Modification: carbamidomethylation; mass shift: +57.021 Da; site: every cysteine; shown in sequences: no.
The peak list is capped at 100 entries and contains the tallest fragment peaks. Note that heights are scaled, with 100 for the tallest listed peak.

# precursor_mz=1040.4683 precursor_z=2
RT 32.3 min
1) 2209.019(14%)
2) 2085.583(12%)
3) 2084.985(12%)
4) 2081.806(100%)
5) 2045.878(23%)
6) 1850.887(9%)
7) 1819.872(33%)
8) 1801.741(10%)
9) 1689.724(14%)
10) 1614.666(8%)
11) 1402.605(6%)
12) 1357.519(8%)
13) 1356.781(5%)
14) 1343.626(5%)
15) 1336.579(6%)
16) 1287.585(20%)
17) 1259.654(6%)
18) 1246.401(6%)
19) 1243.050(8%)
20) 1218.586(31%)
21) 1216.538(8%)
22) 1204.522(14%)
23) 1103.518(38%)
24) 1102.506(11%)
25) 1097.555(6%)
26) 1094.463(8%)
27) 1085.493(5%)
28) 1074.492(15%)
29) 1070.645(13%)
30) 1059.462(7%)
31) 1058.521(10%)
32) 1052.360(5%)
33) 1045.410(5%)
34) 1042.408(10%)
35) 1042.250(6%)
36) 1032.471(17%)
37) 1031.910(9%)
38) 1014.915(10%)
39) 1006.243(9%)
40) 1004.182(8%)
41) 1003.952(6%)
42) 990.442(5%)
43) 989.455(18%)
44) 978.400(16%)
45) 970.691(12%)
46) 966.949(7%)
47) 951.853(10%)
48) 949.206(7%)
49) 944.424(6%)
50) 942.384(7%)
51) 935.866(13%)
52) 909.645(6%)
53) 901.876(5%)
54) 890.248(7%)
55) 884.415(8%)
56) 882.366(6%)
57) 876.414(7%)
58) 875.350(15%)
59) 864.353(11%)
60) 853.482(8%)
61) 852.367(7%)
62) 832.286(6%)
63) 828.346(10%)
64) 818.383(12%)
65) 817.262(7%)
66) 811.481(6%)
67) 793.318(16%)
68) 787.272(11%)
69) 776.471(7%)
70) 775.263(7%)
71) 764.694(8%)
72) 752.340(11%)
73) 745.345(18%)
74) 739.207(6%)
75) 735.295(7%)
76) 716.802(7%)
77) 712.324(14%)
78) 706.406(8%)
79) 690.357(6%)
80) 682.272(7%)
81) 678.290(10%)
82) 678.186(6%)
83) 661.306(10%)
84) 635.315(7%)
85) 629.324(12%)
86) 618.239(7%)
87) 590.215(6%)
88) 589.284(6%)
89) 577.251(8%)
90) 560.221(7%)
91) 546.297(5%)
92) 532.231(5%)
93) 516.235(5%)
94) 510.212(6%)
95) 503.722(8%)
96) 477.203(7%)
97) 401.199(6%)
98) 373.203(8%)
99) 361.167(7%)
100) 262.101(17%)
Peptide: ITGEDLDMNINADTTDVDQ (confidence 90%)
Chemical formula: C83H134N22O38S
Calculated mass: 2078.8950 Da
Mass error: +13.0 ppm
Explained intensity: 16%
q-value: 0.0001
Order taken from the database: I1-E4, M8-I10, T15-D16, D18-Q19
Marked peaks: y2+ (262.101), y3+ (361.167), b4+ (401.199), b5+ (516.235), y5-NH3+ (560.221), y5+ (577.251), b6+ (629.324), y6+ (678.290), y7+ (793.318), y8+ (864.353), y9+ (978.400), b10-NH3+ (1085.493), b10+ (1102.506), b11+ (1216.538), b12+ (1287.585), y12+ (1336.579), b13+ (1402.605)

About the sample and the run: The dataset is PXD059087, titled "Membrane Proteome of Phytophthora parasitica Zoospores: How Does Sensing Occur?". Taxonomy: Phytophthora nicotianae. Conditions of this sample: material: zoospore flagella membrane fraction; time: zoospore stage; medium: V8 liquid medium, then 2% water agar for 7 days, zoospores released in water; extract: membrane-enriched (Mem-PER), SDS-PAGE gel band in-gel tryptic digest. Digestion was done with trypsin. What were the spectra measured on? timsTOF Pro.